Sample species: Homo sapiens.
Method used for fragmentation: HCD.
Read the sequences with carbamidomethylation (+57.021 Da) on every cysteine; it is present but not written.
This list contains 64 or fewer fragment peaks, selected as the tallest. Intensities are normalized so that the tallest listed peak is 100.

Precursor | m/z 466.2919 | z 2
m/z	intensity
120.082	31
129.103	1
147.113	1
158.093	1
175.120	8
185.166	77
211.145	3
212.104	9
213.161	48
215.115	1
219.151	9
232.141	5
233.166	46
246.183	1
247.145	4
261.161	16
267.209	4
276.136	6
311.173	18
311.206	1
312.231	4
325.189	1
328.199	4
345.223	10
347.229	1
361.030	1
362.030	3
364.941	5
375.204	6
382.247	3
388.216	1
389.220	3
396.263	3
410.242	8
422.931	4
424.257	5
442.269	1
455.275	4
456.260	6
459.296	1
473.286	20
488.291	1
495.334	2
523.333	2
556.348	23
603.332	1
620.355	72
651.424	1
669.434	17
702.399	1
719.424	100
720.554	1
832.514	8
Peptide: VLVFQLGR
Certainty: very high
Modifications: none
Error: +4.5 ppm
Backbone bonds with an ion: 7 of 7
Species: Homo sapiens
Order not fixed by the main ion series: none
Fragment ions:
120.082  immonium F
158.093  y1-NH3
175.120  y1
185.166  a2
213.161  b2
215.115  y2-NH3
219.151  VF-CO internal
232.141  y2
247.145  VF internal
276.136  FQ internal
312.231  b3
328.199  y3-NH3
345.223  y3
375.204  VFQ internal
389.220  FQL internal
455.275  y4-H2O
456.260  y4-NH3
459.296  b4
473.286  y4
488.291  LVFQ internal
603.332  y5-NH3
620.355  y5
702.399  y6-NH3
719.424  y6
832.514  y7